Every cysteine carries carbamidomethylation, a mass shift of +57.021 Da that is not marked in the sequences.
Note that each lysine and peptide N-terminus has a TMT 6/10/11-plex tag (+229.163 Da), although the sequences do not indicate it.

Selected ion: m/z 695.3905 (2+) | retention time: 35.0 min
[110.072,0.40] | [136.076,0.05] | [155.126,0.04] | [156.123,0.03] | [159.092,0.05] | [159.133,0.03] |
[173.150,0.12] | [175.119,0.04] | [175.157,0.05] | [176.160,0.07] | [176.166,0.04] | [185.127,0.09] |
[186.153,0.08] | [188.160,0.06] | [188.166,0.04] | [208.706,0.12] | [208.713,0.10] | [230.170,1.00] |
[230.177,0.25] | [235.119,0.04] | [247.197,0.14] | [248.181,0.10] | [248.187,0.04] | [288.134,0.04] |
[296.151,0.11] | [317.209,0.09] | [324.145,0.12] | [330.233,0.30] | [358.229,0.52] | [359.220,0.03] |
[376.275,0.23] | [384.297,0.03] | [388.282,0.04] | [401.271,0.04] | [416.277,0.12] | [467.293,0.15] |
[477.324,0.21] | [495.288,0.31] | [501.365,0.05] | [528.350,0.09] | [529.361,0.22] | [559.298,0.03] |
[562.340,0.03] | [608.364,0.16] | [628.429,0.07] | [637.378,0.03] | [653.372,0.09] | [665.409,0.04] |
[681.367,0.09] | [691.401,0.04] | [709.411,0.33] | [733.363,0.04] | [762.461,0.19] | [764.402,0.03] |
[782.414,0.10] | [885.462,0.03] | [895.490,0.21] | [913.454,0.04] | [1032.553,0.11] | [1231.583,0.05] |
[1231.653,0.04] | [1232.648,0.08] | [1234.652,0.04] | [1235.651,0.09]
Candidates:
1) QHWTMTK (99%)
Mods: only the fixed ones
Theoretical neutral mass: 1388.7640 Da
Precursor error: +1.7 ppm
Backbone bonds with an ion: 6 of 6
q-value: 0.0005
Protein's organism: Homo sapiens
Interpreted peaks:
230.17  cleaved tag
358.23  b1
110.07  Imm-H
709.41  y4
495.29  b2
330.23  a1
376.28  y1
477.32  y2
895.49  y5
608.36  y3
467.29  a2
324.15  HW internal
1032.55  y6
296.15  HW-CO internal
782.41  b4
653.37  a3
681.37  b3
159.09  Imm-W
913.45  b5
288.13  WT internal
691.40  y4-H2O
885.46  a5
764.40  b4-H2O

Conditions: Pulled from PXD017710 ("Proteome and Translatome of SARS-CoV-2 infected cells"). The biological material was derived from Homo sapiens. Experimental condition: run type: fraction series; material: cells; fraction: 8. The enzyme used for digestion was trypsin. Acquisition: HCD on Q Exactive HF.